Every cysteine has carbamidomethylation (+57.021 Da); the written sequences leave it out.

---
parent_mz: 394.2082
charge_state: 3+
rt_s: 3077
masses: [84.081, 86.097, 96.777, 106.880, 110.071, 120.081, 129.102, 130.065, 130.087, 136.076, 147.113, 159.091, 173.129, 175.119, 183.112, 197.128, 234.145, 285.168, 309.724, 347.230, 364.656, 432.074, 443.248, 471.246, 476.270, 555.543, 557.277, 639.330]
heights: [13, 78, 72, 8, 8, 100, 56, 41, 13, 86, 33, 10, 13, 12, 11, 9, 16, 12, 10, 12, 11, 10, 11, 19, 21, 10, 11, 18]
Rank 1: RQWAYELSK (99%)
Modified residues: none
Elemental formula: C54H81N15O15
Monoisotopic mass: 1179.6037 Da
Precursor mass error: -0.7 ppm
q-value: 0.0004
Protein match: Succinate dehydrogenase iron-sulfur subunit (sdhB, P08066)
Position in protein: 146-154
Species: Bacillus subtilis
Order not fixed by the main ion series: R1-Q2
Identified fragments: 136.076 imm(Y), 86.097 imm(L/I), 129.102 y1-H2O, 147.113 y1, 476.270 y4, 471.246 b3, 639.330 y5, 234.145 y2, 130.087 y1-NH3, 84.081 imm(K-NH3), 347.230 y3, 285.168 b2, 443.248 a3, 159.091 imm(W)

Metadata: The study covers Escherichia coli and Bacillus subtilis subsp. subtilis 6051-HGW. Sample conditions: strain: ATCC 6051; material: cells; medium: Bacillus minimal medium with glucose; treatment: glucose-2-13C labeling; dose: 0% 13C2 glucose (natural abundance). Digestion: trypsin. Fragment spectra were generated by HCD and measured on Q Exactive Plus.